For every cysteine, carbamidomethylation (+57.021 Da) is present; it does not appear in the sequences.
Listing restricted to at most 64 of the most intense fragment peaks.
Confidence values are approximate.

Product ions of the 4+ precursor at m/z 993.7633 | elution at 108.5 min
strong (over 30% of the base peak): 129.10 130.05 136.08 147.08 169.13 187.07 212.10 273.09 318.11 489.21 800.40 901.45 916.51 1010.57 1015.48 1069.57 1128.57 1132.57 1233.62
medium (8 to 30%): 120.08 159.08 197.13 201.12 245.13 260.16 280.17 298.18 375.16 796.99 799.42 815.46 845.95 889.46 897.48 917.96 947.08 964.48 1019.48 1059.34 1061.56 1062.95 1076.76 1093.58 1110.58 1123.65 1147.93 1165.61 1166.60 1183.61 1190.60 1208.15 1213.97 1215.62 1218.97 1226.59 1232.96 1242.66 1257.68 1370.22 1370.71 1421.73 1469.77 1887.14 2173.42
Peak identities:
- 147.08: y1
- 260.16: y2
- 800.40: y8
- 901.45: y9
- 1015.48: y10
- 1128.57: y11
- 1469.77: y14
- 799.42: y15^2+
- 1069.57: y19^2+
- 1370.22: y24^2+
- 1218.97: y32^3+
- 187.07: b2
- 318.11: b3
- 1019.48: b9
- 1132.57: b10
- 1233.62: b11
- 917.96: b16^2+
- 130.05: y1-NH3
- 1215.62: b11-H2O
- 159.08: a2
- 169.13: internal-PV-CO
- 197.13: internal-PV
- 201.12: internal-VT
- 212.10: internal-PN
- 280.17: internal-PVT-H2O
- 298.18: internal-PVT
- 375.16: internal-PNY
- 489.21: internal-PNYN
- 120.08: Imm-F
- 136.08: Imm-Y
Sequence: DAMPVTFKEITPNYNLPEKWKEVILNTGGTHSTLQ, good
Modifications: none
Calculated mass: 3971.0139 Da
Precursor error: +2.6 ppm
Matched intensity: 56%
Backbone bonds with an ion: 14 of 34
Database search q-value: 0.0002
Protein match: Nuclear pore complex protein Nup160 (LOC113501404, A0A7E5WC87)
Organism: Trichoplusia ni
Observed mass: 3971.024 Da
Residues whose order the peaks leave open: D1-A2, P4-E9, P12-L16, P17-W20, E22-I24, G28-T33

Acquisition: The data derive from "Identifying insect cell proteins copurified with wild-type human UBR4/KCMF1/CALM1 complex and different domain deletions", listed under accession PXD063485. Material from Trichoplusia ni was analysed. Recorded for this sample: strain: High Five cells; material: purified recombinant human UBR4/KCMF1/CALM1 complex with copurified insect proteins; extract: HisTrap affinity and size-exclusion purification. Proteins were digested with Asp-N. Instrument: Orbitrap Exploris 480, HCD.